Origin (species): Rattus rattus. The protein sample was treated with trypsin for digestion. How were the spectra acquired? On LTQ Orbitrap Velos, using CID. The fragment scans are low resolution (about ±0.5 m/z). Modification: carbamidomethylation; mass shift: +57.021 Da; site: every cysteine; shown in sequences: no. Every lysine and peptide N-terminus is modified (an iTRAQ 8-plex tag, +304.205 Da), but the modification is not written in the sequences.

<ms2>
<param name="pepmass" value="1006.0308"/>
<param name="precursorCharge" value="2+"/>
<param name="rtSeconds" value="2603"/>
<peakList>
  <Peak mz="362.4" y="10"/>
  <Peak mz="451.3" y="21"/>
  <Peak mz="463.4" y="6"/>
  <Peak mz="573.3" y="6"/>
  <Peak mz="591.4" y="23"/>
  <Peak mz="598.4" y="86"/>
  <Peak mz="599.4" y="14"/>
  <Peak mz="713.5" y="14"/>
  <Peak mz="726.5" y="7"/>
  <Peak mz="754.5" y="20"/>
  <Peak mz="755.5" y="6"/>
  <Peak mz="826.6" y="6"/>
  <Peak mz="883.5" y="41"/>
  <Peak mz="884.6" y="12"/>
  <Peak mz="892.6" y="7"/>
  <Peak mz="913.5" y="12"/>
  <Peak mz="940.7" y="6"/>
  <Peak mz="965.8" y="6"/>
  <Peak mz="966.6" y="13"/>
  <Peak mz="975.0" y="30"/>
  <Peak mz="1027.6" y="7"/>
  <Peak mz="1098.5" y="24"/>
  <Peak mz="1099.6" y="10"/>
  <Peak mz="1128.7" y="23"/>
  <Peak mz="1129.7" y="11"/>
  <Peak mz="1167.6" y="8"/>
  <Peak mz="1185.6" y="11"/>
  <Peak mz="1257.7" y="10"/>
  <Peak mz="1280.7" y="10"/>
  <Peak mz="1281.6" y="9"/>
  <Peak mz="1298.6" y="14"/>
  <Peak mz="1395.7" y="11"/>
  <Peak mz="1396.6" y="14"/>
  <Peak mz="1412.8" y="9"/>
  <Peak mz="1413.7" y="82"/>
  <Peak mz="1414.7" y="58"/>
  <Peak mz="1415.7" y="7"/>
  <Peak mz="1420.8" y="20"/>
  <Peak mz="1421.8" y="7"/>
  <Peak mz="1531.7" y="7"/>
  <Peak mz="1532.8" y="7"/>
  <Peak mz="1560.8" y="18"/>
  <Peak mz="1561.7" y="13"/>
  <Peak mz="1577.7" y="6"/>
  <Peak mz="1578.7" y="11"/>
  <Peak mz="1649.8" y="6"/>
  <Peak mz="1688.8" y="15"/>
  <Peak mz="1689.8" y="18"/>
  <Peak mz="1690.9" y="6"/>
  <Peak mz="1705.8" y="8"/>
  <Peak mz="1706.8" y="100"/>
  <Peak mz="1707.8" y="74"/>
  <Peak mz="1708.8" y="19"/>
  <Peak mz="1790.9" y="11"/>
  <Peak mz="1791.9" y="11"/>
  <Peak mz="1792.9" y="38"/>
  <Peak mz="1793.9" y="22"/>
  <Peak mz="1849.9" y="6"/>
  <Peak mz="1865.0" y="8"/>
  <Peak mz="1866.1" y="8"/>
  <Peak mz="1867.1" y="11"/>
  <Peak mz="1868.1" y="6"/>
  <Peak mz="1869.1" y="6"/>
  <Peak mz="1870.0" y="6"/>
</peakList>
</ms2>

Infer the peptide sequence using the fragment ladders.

From precursor m/z 1006.0308 and charge 2+, the neutral mass comes to 2010.047 Da.

Take water plus a proton (19.018) as the start and read the y series from the C-terminus:
y1 451.3: +432.3 = K(+304.21)
y2 598.4: +147.1 = F
y3 713.5: +115.1 = D
y4 826.6: +113.1 = L/I
y5 913.5: +86.9 = S
y6 1027.6: +114.1 = N
y7 1128.7: +101.1 = T
y8 1257.7: +129.0 = E
y9 1420.8: +163.1 = Y
y11 1649.8: +229.0 = a mass that would fit D + N, or Q + T
Delta mass, final y ion to intact peptide (MH+): 361.3 = G with the terminal +304.21

The b ladder begins at 1.007 (a proton) and is read from the N-terminus:
b1 362.4: +361.4 = G with the terminal +304.21
b2 463.4: +101.0 = T
b3 591.4: +128.0 = Q
b4 754.5: +163.1 = Y
b5 883.5: +129.0 = E
b7 1098.5: +215.0 = a mass that would fit N + T, or Q + S
b8 1185.6: +87.1 = S
b9 1298.6: +113.0 = L/I
b10 1413.7: +115.1 = D
b11 1560.8: +147.1 = F
Remainder from the last b ion to MH+ minus water: 432.2 = K(+304.21)

Peptide: GTQYETNSLDFK | calculated mass: 2010.052 Da. The steps do not tell L from I, so the letters chosen there are not shown by the ladders.

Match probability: 99%
Interpreted peaks: 362.4: b1 | 451.3: y1 | 463.4: b2 | 573.3: b3-H2O | 591.4: b3 | 598.4: y2 | 599.4: y2 iso1 | 713.5: y3 | 726.5: a4 | 754.5: b4 | 755.5: b4 iso1 | 826.6: y4 | 883.5: b5 | 884.6: b5 iso1 | 913.5: y5 | 966.6: b6-H2O | 1027.6: y6 | 1098.5: b7 | 1099.6: b7 iso1 | 1128.7: y7 | 1129.7: y7 iso1 | 1167.6: b8-H2O | 1185.6: b8 | 1257.7: y8 | 1280.7: b9-H2O | 1281.6: b9-H2O iso1 | 1298.6: b9 | 1395.7: b10-H2O | 1396.6: b10-NH3 | 1413.7: b10 | 1414.7: b10 iso1 | 1420.8: y9 | 1421.8: y9 iso1 | 1531.7: y10-NH3 | 1532.8: a11 | 1560.8: b11 | 1561.7: b11 iso1 | 1649.8: y11